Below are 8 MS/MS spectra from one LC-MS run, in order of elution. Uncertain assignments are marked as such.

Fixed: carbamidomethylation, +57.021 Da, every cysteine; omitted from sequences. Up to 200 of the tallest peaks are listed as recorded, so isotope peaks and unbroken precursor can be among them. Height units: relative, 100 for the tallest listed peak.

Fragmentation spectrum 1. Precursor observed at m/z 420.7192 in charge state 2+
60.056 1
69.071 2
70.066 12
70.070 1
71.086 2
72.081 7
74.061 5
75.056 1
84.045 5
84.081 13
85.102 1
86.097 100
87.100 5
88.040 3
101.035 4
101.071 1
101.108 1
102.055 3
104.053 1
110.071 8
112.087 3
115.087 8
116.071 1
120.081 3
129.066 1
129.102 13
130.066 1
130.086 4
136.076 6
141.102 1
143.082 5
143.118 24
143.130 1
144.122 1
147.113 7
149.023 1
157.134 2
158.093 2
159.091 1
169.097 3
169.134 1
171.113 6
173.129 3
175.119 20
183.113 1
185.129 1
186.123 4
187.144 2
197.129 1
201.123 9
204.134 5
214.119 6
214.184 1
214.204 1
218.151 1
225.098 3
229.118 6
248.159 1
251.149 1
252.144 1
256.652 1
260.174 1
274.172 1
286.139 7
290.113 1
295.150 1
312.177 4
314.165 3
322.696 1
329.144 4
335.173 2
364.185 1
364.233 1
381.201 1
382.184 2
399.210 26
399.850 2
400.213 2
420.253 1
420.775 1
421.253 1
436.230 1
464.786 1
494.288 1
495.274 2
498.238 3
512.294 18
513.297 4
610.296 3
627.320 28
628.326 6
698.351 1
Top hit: [Carbamyl]-GIDISHR
Confidence: 0.85
Close rivals: n/a
Peak labels: [(86.097, "immonium L/I"), (87.100, "immonium L/I iso1"), (88.040, "immonium D"), (101.035, "b1+"), (110.071, "immonium H"), (112.087, "immonium R-NH3"), (158.093, "y1-NH3+"), (173.129, "IS-CO internal"), (175.119, "y1+"), (183.113, "IS-H2O internal"), (186.123, "a2+"), (201.123, "IS internal"), (214.119, "b2+"), (225.098, "SH internal"), (229.118, "ID internal"), (256.652, "y4++"), (295.150, "y2-NH3+"), (312.177, "y2+"), (314.165, "y5++"), (329.144, "b3+"), (381.201, "y3-H2O+"), (382.184, "y3-NH3+"), (399.210, "y3+"), (400.213, "y3+ iso1"), (494.288, "y4-H2O+"), (495.274, "y4-NH3+"), (512.294, "y4+"), (513.297, "y4+ iso1"), (610.296, "y5-NH3+"), (627.320, "y5+"), (628.326, "y5+ iso1")]

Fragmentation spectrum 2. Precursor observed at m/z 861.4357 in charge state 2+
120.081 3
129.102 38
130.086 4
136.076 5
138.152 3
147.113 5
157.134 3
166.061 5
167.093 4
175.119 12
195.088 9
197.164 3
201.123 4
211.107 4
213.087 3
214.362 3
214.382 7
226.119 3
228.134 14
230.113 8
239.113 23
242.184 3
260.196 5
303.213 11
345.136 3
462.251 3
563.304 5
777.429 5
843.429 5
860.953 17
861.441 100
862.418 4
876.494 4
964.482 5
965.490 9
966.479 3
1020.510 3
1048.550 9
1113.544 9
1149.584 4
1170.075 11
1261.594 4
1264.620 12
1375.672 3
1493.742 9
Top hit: VQTQDTGDVTLTSDIK with an M+1 precursor
Confidence: 0.99
Close rivals: n/a
Peak labels: [(129.102, "y1-H2O+"), (130.086, "y1-NH3+"), (147.113, "y1+"), (211.107, "b2-NH3+"), (228.134, "b2+"), (242.184, "y2-H2O+"), (260.196, "y2+"), (345.136, "TQD internal"), (462.251, "y4+"), (563.304, "y5+"), (777.429, "y7+"), (876.494, "y8+"), (1048.550, "y10+"), (1149.584, "y11+"), (1264.620, "y12+"), (1375.672, "y13-NH3+"), (1493.742, "y14+")]

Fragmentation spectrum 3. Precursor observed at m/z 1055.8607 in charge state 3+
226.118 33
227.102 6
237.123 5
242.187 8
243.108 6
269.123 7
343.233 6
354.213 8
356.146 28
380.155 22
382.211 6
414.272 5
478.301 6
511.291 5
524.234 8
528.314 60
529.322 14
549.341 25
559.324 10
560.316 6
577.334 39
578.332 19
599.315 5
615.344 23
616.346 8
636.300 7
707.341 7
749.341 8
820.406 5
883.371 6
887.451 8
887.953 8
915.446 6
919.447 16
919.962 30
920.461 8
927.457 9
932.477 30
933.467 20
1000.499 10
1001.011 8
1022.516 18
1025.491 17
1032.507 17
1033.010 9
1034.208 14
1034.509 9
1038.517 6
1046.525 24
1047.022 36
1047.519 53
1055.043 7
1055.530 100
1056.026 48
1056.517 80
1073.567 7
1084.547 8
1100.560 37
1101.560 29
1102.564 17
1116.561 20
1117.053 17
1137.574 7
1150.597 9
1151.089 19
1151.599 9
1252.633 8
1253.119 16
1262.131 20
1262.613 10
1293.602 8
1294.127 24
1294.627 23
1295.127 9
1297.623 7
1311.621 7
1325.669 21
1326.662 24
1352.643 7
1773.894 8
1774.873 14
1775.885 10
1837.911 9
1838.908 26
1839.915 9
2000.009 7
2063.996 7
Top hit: KLTYAPEEPAPQ[Deamidated]PSAETSKDFM[Oxidation]ISPGNIK with an M+2 precursor
Confidence: 0.90
Close rivals: n/a
Peak labels: [(242.187, "b2+"), (269.123, "PGN internal"), (343.233, "b3+"), (356.146, "PEE internal"), (382.211, "PGNI internal"), (511.291, "y5-NH3+"), (524.234, "PEEPA internal"), (528.314, "y5+"), (529.322, "y5+ iso1"), (549.341, "a5+"), (559.324, "b5-H2O+"), (560.316, "b5-NH3+"), (577.334, "b5+"), (599.315, "b11++"), (615.344, "y6+"), (616.346, "y6+ iso1"), (887.451, "y17-CH4SO++"), (887.953, "y17-CH4SO++ iso1"), (915.446, "b8-NH3+"), (919.447, "y17++"), (932.477, "b8+"), (1000.499, "y19-CH4SO++"), (1022.516, "y9+"), (1032.507, "y19++"), (1033.010, "y19++ iso1"), (1073.567, "y10-CH4SO+"), (1084.547, "y21-CH4SO++"), (1100.560, "b10+"), (1101.560, "b10+ iso1"), (1102.564, "b10+ iso2"), (1116.561, "y21++"), (1117.053, "y21++ iso1"), (1137.574, "y10+"), (1294.127, "y24++"), (1294.627, "y24++ iso1"), (1295.127, "y24++ iso2"), (1326.662, "b12+"), (1837.911, "y17+"), (1838.908, "y17+ iso1"), (1839.915, "y17+ iso2"), (2000.009, "y19-CH4SO+"), (2063.996, "y19+")]

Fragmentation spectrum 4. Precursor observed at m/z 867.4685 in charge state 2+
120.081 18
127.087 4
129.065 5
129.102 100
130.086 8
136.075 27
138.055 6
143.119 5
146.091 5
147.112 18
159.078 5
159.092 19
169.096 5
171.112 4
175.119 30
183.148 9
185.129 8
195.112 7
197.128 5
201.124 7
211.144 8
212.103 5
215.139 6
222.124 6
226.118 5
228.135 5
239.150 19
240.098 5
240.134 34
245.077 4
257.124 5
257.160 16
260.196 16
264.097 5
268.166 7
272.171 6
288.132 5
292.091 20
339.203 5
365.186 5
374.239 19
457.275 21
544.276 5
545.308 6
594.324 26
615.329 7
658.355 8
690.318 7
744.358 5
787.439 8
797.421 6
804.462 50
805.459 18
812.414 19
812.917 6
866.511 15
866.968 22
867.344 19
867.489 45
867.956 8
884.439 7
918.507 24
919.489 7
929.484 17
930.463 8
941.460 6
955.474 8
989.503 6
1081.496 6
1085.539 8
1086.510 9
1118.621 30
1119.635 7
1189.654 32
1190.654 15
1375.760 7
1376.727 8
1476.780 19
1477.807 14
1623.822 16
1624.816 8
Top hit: KQTWASINPLGYNLK with an M+1 precursor
Confidence: 0.90
Close rivals: n/a
Peak labels: [(129.102, "y1-H2O+"), (130.086, "y1-NH3+"), (136.075, "immonium Y"), (143.119, "LG-CO internal"), (147.112, "y1+"), (159.078, "AS internal"), (159.092, "immonium W"), (171.112, "LG internal"), (183.148, "PL-CO internal"), (201.124, "SI internal"), (211.144, "PL internal"), (212.103, "NP internal"), (228.135, "IN internal"), (239.150, "b2-H2O+"), (240.134, "b2-NH3+"), (257.160, "b2+"), (260.196, "y2+"), (268.166, "PLG internal"), (288.132, "TW internal"), (374.239, "y3+"), (594.324, "y5+"), (615.329, "b5+"), (658.355, "PLGYNL internal"), (787.439, "y7-NH3+"), (797.421, "b7-H2O+"), (804.462, "y7+"), (805.459, "y7+ iso1"), (866.968, "precursor++"), (918.507, "y8+"), (929.484, "b8+"), (1118.621, "y10+"), (1189.654, "y11+"), (1190.654, "y11+ iso1"), (1476.780, "y13+")]

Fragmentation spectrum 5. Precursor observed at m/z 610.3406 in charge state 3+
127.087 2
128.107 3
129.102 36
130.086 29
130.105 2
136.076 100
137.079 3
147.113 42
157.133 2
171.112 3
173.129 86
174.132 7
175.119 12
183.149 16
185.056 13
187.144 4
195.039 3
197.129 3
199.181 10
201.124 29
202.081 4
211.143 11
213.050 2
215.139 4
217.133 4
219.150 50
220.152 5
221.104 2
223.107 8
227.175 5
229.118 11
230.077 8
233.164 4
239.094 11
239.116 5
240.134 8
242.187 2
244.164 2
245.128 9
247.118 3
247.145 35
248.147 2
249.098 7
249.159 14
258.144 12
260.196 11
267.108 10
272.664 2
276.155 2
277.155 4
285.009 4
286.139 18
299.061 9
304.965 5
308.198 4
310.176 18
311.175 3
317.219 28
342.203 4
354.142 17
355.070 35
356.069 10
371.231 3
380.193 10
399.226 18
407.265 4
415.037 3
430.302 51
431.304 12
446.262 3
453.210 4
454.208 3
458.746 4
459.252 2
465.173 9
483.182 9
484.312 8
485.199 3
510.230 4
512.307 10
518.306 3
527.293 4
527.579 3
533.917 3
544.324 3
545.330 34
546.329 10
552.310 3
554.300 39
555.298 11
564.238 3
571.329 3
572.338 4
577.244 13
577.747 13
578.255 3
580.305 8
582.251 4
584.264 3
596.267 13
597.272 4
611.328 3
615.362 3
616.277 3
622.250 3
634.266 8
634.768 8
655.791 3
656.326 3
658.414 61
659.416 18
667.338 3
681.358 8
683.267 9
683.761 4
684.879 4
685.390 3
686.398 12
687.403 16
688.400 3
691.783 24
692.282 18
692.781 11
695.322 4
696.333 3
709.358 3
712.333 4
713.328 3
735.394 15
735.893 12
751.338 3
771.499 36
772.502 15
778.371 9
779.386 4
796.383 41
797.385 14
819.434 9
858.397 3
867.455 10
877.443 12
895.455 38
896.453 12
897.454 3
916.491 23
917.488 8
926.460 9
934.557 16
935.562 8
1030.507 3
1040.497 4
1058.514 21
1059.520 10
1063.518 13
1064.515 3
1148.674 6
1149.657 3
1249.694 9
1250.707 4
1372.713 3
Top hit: no confident match

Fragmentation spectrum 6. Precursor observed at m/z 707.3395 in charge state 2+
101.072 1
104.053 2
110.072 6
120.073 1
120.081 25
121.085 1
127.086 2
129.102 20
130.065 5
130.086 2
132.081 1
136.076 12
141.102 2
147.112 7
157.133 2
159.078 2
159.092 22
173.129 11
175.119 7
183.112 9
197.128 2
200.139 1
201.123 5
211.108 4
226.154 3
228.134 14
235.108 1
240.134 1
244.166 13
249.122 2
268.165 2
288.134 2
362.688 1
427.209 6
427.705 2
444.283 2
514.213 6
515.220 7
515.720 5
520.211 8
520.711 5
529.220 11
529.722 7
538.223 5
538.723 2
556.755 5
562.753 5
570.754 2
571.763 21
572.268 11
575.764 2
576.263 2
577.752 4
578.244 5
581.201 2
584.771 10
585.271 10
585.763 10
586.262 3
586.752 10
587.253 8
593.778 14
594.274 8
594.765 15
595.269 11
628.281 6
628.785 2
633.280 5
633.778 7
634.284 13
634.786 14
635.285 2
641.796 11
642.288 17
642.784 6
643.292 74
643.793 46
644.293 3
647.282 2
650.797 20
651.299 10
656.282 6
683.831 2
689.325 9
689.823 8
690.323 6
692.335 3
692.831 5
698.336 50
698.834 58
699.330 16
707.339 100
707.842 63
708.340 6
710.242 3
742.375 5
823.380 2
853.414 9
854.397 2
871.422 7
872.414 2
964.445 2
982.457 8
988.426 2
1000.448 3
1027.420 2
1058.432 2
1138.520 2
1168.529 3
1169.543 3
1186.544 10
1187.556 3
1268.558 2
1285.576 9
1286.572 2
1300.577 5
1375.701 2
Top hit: INWEELFSLPK and a calcium ion in place of two protons (+37.947 Da), position not fixed by the fragments
Confidence: 0.90
Close rivals: n/a
Peak labels: [(120.081, "immonium F"), (121.085, "immonium F iso1"), (129.102, "y1-H2O+"), (130.086, "y1-NH3+"), (147.112, "y1+"), (159.092, "immonium W"), (173.129, "SL-CO internal"), (183.112, "SL-H2O internal"), (200.139, "a2+"), (201.123, "SL internal"), (211.108, "b2-NH3+"), (226.154, "y2-H2O+"), (228.134, "b2+"), (235.108, "FS internal"), (244.166, "y2+"), (427.209, "y7-H2O++"), (427.705, "y7-NH3++"), (444.283, "y4+"), (584.771, "y9-H2O++"), (585.271, "y9-NH3++"), (593.778, "y9++"), (641.796, "y10-H2O++"), (642.288, "y10-NH3++"), (642.784, "y10-NH3++ iso1"), (650.797, "y10++"), (651.299, "y10++ iso1"), (698.336, "precursor-H2O++"), (698.834, "precursor-NH3++"), (699.330, "precursor-NH3++ iso1"), (707.339, "precursor++"), (707.842, "precursor++ iso1"), (708.340, "precursor++ iso2"), (710.242, "b5+"), (853.414, "y7-H2O+"), (854.397, "y7-NH3+"), (871.422, "y7+"), (982.457, "y8-H2O+"), (1000.448, "y8+"), (1168.529, "y9-H2O+"), (1186.544, "y9+"), (1187.556, "y9+ iso1"), (1300.577, "y10+")]

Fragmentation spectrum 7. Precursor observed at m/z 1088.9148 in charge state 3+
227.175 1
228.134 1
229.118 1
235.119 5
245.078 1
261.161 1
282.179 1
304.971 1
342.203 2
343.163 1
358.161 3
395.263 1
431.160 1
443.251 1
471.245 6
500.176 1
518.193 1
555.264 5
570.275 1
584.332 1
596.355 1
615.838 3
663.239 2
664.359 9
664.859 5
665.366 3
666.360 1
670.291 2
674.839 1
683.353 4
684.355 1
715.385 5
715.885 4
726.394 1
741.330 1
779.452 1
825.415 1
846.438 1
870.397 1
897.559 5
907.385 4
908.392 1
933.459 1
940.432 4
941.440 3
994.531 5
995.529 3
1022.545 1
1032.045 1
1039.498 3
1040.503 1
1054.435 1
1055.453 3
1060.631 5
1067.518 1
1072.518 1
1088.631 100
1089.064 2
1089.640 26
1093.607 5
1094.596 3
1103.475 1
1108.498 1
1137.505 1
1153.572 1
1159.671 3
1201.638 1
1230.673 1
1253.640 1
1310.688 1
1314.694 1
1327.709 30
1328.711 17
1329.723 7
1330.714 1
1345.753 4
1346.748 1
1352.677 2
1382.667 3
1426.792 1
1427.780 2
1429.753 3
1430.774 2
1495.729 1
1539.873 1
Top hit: LLDEIKDNLFLDMYLVPHVNTLYSQIR with an M+2 precursor
Confidence: 0.99
Close rivals: n/a
Peak labels: [(227.175, "b2+"), (228.134, "NL internal"), (229.118, "LD internal"), (235.119, "PH internal"), (245.078, "DE internal"), (261.161, "LF internal"), (342.203, "b3+"), (343.163, "DNL internal"), (358.161, "LDE internal"), (443.251, "a4+"), (471.245, "b4+"), (584.332, "b5+"), (615.838, "y10++"), (664.359, "y11++"), (664.859, "y11++ iso1"), (665.366, "y11++ iso2"), (666.360, "y5+"), (715.385, "b12++"), (715.885, "b12++ iso1"), (779.452, "y6+"), (994.531, "y8+"), (995.529, "y8+ iso1"), (1022.545, "y17-H2O++"), (1093.607, "y9+"), (1201.638, "b10+"), (1230.673, "y10+"), (1310.688, "y11-NH3+"), (1327.709, "y11+"), (1328.711, "y11+ iso1"), (1329.723, "y11+ iso2"), (1426.792, "y12+"), (1429.753, "b12+"), (1539.873, "y13+")]

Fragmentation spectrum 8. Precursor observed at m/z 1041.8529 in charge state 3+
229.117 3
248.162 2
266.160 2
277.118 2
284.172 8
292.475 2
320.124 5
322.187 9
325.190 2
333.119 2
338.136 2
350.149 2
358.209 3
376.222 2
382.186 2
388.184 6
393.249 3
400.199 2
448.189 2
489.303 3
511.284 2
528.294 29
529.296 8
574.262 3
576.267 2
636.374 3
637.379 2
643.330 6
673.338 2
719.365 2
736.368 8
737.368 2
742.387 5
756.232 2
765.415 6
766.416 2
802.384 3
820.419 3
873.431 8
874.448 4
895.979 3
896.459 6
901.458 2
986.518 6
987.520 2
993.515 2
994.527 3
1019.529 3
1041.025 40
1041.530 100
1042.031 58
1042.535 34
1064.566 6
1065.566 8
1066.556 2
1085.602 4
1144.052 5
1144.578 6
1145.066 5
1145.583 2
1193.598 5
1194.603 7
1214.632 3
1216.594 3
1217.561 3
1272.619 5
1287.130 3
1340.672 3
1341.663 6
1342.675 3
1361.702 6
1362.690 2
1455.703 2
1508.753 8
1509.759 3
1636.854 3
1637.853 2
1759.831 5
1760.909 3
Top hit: VLSSYWVAEDATYKFFEVIMVDPFHK with an M+2 precursor
Confidence: 0.99
Close rivals: n/a
Peak labels: [(266.160, "y2-H2O+"), (284.172, "y2+"), (320.124, "SSY-H2O internal"), (338.136, "SSY internal"), (382.186, "PFH internal"), (528.294, "y4+"), (529.296, "y4+ iso1"), (643.330, "y5+"), (736.368, "b6+"), (737.368, "b6+ iso1"), (742.387, "y6+"), (873.431, "y7+"), (986.518, "y8+"), (987.520, "y8+ iso1"), (1085.602, "y9+"), (1144.052, "y19++"), (1193.598, "y20++"), (1214.632, "y10+"), (1361.702, "y11+"), (1508.753, "y12+"), (1509.759, "y12+ iso1"), (1636.854, "y13+"), (1637.853, "y13+ iso1")]

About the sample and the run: Species of origin: Dreissena polymorpha. The protease used was trypsin. Spectrometer: Q Exactive.